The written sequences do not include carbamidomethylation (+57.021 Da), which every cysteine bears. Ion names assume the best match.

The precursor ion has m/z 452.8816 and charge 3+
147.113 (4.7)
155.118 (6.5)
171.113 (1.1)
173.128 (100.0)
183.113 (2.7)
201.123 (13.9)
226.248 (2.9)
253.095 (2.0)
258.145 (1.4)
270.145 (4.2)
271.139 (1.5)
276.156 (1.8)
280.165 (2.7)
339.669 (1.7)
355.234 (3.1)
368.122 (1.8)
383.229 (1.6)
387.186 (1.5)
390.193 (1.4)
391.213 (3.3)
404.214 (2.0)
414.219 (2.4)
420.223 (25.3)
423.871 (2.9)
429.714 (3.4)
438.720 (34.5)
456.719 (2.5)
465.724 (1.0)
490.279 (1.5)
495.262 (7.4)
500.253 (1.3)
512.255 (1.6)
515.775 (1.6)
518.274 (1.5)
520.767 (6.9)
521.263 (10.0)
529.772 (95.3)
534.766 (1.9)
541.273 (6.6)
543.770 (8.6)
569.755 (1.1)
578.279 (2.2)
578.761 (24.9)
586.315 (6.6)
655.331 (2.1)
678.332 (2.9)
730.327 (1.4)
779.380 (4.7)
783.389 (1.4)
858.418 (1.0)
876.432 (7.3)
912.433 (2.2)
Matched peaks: 147.113 -> y1, 276.156 -> y2, 404.214 -> y3, 541.273 -> y4, 271.139 -> y4++, 678.332 -> y5, 339.669 -> y5++, 779.380 -> y6, 390.193 -> y6++, 876.432 -> y7, 438.720 -> y7++, 495.262 -> y8++, 578.761 -> y9++, 423.871 -> y10+++, 201.123 -> b2, 368.122 -> b3, 258.145 -> y2-H2O, 387.186 -> y3-NH3, 858.418 -> y7-H2O, 429.714 -> y7-H2O++, 529.772 -> y9-H3PO4++, 569.755 -> y9-H2O++, 586.315 -> y10-H3PO4++, 183.113 -> b2-H2O, 270.145 -> b3-H3PO4, 383.229 -> b4-H3PO4, 173.128 -> a2, 420.223 -> precursor-H3PO4+++, 730.327 -> internal-PTHHQE
Possible sequences:
1) SIS(ph)LPTHHQEK	99%
Elemental formula: C55H90N17O21P | Backbone bonds with an ion: 10 of 10 | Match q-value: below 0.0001 | Observed mass: 1355.623 Da

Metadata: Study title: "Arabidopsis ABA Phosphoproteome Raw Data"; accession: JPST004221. The material is from Arabidopsis thaliana. Sample conditions: strain: Col-0; genotype: wild type; material: shoot; treatment: abscisic acid (ABA); dose: 50 µM; time: 90 min; extract: phosphopeptide enrichment (HAMMOC). Enzyme used for proteolysis: trypsin. Acquired on Q Exactive with HCD.